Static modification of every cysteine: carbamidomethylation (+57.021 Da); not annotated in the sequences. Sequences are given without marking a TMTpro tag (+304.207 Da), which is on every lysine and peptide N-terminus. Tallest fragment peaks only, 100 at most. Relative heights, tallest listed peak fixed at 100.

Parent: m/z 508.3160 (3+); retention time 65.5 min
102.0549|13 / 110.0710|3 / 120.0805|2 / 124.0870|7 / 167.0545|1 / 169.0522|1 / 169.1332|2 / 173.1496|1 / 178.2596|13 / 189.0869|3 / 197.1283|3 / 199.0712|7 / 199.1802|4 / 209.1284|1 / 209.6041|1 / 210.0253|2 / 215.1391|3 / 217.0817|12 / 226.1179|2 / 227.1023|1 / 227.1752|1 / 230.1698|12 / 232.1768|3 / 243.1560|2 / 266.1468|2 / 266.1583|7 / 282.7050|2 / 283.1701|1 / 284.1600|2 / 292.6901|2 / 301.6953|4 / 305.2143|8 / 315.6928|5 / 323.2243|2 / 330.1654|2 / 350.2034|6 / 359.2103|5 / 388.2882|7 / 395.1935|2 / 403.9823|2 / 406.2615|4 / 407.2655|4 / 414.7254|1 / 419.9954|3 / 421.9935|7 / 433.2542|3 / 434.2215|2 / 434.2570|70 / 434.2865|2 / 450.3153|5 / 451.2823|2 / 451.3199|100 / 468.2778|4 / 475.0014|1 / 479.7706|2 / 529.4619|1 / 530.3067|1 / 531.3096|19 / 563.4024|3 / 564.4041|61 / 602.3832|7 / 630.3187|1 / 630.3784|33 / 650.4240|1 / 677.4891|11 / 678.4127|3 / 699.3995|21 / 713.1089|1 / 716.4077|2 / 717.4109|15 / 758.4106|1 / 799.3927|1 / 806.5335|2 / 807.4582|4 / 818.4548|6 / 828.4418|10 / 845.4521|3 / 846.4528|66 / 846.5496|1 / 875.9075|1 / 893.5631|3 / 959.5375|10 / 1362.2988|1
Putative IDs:
1. EPVSELLK	secure, 99%
Calculated monoisotopic mass: 1521.9263 Da
Error: -0.1 ppm
Bonds covered: 7 of 7
Source protein: Cathepsin D (Ctsd, P18242)
Residues: 65-72
Protein's organism: Mus musculus
Measured neutral mass: 1521.926 Da
Residues whose order the peaks leave open: none
Fragment ions: 102.0549 immonium E; 169.1332 internal PV-CO; 189.0869 internal SE-CO; 197.1283 internal PV; 199.0712 internal SE-H2O; 199.1802 internal LL-CO; 217.0817 internal SE; 227.1752 internal LL; 282.7050 y2 2+; 284.1600 internal PVS; 305.2143 cleaved tag; 330.1654 internal SEL; 406.2615 a1; 434.2570 b1; 451.3199 y1; 531.3096 b2; 564.4041 y2; 602.3832 a3; 630.3784 b3; 677.4891 y3; 699.3995 b4-H2O; 717.4109 b4; 806.5335 y4; 818.4548 a5; 828.4418 b5-H2O; 846.4528 b5; 893.5631 y5; 959.5375 b6

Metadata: The sample analysed here came from Mus musculus. The sample: material: heart. Protein cleavage by trypsin. Spectra were acquired by HCD fragmentation; the instrument was Orbitrap Fusion Lumos.